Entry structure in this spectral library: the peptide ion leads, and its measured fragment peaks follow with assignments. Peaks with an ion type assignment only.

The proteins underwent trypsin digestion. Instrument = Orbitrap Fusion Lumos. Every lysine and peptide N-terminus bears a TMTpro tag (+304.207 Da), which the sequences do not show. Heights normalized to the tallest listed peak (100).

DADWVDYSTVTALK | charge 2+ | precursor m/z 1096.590
420.242(49) = b1
451.320(64) = y1
491.279(28) = b2
564.402(64) = y2
606.305(100) = b3
635.438(32) = y3
736.485(36) = y4
792.382(39) = b4
1006.478(61) = b6
1169.544(50) = b7
Assignment confidence: 0.99

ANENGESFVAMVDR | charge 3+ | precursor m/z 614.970
120.080(47) = imm F
175.118(74) = y1
273.118(14) = y2-NH3
290.145(9) = y2
305.213(44) = cleaved tag
372.186(12) = y3-NH3
376.250(52) = b1
389.213(15) = y3
405.213(9) = SFVA internal
490.294(55) = b2
520.253(34) = y4
591.289(100) = y5
619.335(62) = b3
690.358(67) = y6
733.380(26) = b4
790.404(25) = b5
837.426(25) = y7
919.439(11) = b6
924.457(49) = y8
988.463(26) = b7-H2O
1110.519(10) = y10
Assignment confidence: 0.99